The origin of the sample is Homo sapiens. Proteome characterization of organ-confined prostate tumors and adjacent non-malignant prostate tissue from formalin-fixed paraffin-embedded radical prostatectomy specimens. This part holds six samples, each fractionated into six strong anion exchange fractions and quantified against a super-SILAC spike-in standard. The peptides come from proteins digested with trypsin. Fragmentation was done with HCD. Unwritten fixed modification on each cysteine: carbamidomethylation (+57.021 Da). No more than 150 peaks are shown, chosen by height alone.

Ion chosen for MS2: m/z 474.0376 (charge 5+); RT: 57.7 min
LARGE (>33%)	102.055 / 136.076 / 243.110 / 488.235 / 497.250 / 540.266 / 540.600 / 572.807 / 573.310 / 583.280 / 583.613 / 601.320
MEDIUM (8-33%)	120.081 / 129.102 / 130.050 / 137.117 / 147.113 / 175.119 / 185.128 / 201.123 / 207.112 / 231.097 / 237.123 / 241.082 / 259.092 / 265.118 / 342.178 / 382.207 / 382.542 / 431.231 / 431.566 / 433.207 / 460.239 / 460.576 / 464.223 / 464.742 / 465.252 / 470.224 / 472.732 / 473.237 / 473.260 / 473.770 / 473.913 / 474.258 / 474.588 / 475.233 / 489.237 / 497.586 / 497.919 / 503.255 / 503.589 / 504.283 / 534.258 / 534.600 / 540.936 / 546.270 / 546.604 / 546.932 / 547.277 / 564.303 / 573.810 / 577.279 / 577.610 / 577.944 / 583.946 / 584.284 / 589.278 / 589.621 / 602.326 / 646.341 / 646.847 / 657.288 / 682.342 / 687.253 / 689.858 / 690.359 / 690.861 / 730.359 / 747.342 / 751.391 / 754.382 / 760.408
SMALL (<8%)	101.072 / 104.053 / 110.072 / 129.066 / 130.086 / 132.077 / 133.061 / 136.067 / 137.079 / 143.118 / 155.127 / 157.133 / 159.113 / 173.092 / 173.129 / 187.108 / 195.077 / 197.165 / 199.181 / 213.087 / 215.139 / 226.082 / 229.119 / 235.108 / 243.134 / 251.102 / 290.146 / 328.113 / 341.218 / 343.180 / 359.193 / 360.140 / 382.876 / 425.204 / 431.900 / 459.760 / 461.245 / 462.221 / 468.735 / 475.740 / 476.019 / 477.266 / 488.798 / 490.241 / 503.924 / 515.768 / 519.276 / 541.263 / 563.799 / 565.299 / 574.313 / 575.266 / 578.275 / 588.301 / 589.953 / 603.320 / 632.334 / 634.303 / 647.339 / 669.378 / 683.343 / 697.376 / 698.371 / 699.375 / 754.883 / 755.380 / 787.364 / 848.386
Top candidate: KTEELEEESFPERSKKEDR
Chance of being right: 0.99
Chemical formula: C99H160N28O39
Theoretical neutral mass: 2365.1397 Da
Precursor mass error: +5.0 ppm
From protein: Thyroid hormone receptor-associated protein 3 (THRAP3, Q9Y2W1)
Protein positions: 486-504
Protein's organism: Homo sapiens
Precursor neutral mass: 2365.152 Da
Assignments: imm. E 102.06, imm. F 120.08, y1 175.12, y2 290.15, b3 359.19, int TEE 360.14, y9³⁺ 382.21, y9³⁺+i 382.54, y9³⁺+2i 382.88, y10³⁺ 431.23, y10³⁺+i 431.57, y10³⁺+2i 431.90, y7²⁺ 459.76, y11³⁺ 460.24, y11³⁺+i 460.58, b4-H2O 470.22, b4 488.24, b4+i 489.24, b4+2i 490.24, y12³⁺ 503.26, y12³⁺+i 503.59, y12³⁺+2i 503.92, y8-NH3²⁺ 515.77, y13³⁺ 546.27, y13³⁺+i 546.60, y9-H2O²⁺ 563.80, y9²⁺ 572.81, y9²⁺+i 573.31, y9²⁺+2i 573.81, y9²⁺+3i 574.31, y14³⁺ 589.28, b5 601.32, b5+i 602.33, y10²⁺ 646.34, y10²⁺+i 646.85, y11²⁺ 689.86, y11²⁺+i 690.36, y11²⁺+2i 690.86, b6 730.36, y12²⁺ 754.38, y12²⁺+i 754.88, y12²⁺+2i 755.38